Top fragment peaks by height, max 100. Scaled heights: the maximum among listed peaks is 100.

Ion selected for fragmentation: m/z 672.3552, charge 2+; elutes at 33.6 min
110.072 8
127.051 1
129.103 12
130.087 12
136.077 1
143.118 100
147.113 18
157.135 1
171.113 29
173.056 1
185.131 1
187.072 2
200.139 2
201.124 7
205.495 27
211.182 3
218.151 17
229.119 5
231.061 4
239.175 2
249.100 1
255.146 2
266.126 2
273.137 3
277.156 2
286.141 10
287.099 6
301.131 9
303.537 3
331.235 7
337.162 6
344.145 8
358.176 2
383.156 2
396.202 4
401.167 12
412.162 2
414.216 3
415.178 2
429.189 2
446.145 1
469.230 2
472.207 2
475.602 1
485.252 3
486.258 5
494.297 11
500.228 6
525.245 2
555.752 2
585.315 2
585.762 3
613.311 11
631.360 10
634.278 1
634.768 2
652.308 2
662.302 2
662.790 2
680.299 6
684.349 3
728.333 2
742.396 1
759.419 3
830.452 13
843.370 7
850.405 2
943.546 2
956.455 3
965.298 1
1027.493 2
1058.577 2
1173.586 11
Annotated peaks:
110.072  imm H
129.103  y(1)-H2O
130.087  y(1)-NH3
136.077  imm Y
143.118  a(2)
147.113  y(1)
171.113  b(2)
200.139  y(2)-H2O
201.124  y(2)-NH3
218.151  y(2)
229.119  internal ID
231.061  internal DD
266.126  internal QH
273.137  internal HY-CO
277.156  internal YL
286.141  b(3)
301.131  internal HY
331.235  y(3)
337.162  internal AQH
344.145  internal IDD
383.156  b(4)-H2O
401.167  b(4)
414.216  internal HYL
429.189  internal QHY
485.252  internal HYLA
494.297  y(4)
500.228  internal AQHY
631.360  y(5)
742.396  y(6)-NH3
759.419  y(6)
830.452  y(7)
850.405  b(8)
943.546  y(8)
1058.577  y(9)
1173.586  y(10)
First choice: GIDDLAQHYLAK (0.99)
Chemical formula: C60H94N16O19 | Theoretical neutral mass: 1342.6881 Da | Cleavages seen: 10 of 11 | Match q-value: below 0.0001 | From protein: Thermosome subunit (PFDSM3638_09940, A0A5C0XS07) | Organism: Pyrococcus furiosus | Residues whose order the peaks leave open: G1-I2

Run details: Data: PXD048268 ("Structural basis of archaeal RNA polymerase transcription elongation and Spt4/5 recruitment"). Species of origin: Pyrococcus furiosus. Experimental condition: material: His-tag affinity eluate from cell lysate; genotype: His-tagged rpoD (RNA polymerase subunit D); treatment: pulldown bait: His-tagged RNA polymerase; time: 12 hours growth; medium: half-strength SME with yeast extract, peptone, pyruvate; setting: 95 °C, anaerobic. For digestion, trypsin was used. The mass spectrometer used for acquisition was Q Exactive HF.